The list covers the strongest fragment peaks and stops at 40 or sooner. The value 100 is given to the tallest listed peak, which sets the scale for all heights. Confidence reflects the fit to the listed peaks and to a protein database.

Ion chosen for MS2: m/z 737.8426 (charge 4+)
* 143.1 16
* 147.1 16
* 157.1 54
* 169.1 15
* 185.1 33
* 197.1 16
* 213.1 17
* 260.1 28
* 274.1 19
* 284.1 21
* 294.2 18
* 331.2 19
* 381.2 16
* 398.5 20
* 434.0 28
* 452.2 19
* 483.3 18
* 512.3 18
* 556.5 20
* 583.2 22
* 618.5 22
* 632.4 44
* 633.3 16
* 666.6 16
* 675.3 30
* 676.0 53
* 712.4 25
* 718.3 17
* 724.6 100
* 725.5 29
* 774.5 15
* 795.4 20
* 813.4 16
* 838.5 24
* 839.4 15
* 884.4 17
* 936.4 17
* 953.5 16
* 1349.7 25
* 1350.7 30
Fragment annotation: nothing assigned
Possible sequences: none found
Observed mass: 2947.341 Da

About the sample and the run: The biological material was derived from Mus musculus. The instrument used was Orbitrap Fusion Lumos. Fragment tolerance: 0.5 m/z.